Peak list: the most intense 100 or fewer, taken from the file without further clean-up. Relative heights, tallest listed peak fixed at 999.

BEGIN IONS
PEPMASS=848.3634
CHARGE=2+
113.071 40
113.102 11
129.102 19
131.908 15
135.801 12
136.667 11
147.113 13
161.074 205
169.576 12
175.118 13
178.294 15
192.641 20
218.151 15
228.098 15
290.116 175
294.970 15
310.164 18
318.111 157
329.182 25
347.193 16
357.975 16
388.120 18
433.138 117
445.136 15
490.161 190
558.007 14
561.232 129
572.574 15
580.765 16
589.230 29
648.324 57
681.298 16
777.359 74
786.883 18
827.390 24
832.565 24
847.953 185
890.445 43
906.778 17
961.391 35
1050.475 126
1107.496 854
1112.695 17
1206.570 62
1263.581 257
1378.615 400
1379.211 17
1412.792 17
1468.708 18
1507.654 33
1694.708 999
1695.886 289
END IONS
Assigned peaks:
- y1, 147.113
- y2, 218.151
- y3, 347.193
- y6, 648.324
- y7, 777.359
- y8, 890.445
- y9, 1050.475
- y10, 1107.496
- y11, 1206.570
- y12, 1263.581
- y13, 1378.615
- y14, 1507.654
- b2, 318.111
- b3, 433.138
- b4, 490.161
- b5, 589.230
- y1-18, 129.102
- y3-18, 329.182
- y13-17^2, 681.298
- a1, 161.074
- a2, 290.116
- a5, 561.232
Matches:
1. [Carbamidomethyl]-MEDGVGC[Carbamidomethyl]LETAEEAK, low, 55%
2. M[Carbamidomethyl]EDGVGC[Carbamidomethyl]LETAEEAK, very low, 25%
3. ME[Carbamidomethyl]DGVGC[Carbamidomethyl]LETAEEAK, very low, 15%
Localization is not certain.
Protein: Myosin-9 (Myh9, Q8VDD5)
Species: Mus musculus

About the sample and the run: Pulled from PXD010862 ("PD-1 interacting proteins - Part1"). organism=Mus musculus. Conditions of this sample: material: CD4+ effector T cells; extract: Strep-Tactin affinity purification of PD-1 complexes. Protease for the digest: trypsin. Instrument = Orbitrap Fusion Lumos. Note that fragments of known charge are reported as if singly charged.